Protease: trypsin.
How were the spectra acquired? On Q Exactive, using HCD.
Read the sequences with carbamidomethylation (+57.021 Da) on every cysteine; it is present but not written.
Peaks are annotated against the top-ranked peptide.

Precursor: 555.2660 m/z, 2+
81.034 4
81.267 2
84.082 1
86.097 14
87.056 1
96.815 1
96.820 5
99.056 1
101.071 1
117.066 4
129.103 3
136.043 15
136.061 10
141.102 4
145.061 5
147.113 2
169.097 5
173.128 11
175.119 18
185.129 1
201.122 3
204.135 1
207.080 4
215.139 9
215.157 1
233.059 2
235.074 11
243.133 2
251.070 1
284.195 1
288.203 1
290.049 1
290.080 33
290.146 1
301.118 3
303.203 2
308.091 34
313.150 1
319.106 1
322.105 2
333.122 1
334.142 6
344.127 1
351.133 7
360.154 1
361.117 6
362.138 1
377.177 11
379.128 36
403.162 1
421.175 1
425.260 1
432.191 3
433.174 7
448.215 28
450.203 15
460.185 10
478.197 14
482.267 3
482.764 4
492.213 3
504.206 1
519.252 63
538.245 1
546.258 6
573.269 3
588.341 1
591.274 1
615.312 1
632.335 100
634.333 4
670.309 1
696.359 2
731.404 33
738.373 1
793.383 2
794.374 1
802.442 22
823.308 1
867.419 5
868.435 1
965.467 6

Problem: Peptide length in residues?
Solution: 11 residues.

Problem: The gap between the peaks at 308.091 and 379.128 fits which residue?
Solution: Observed difference: 71.037. Matching residue: alanine (A). Residue mass: 71.037.

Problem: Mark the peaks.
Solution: 632.34 is y6, 519.25 is y5, 379.13 is b4, 308.09 is b3, 731.40 is y7, 290.08 is b3-H2O, 448.22 is y4, 802.44 is y8, 175.12 is y1, 450.20 is a5, 478.20 is b5, 86.10 is Imm-L/I, 235.07 is int M(diox)A, 377.18 is y3, 460.19 is b5-H2O, 351.13 is a4, 965.47 is y9, 334.14 is int M(diox)AV, 361.12 is b4-H2O, 546.26 is p-H2O++, 145.06 is b2, 207.08 is int M(diox)A-CO, 117.07 is a2, 573.27 is b6-H2O, 233.06 is int SM(diox)-H2O, 322.11 is int SM(diox)A, 421.18 is int SM(diox)AV, 591.27 is b6, 251.07 is int SM(diox), 290.15 is y2, 185.13 is int LA, 615.31 is y6-NH3, 284.20 is int AVL, 360.15 is y3-NH3

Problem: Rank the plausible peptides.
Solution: GSM(diox)AVLAASDR
Confidence: probable, 90%
Alternative assignments: n/a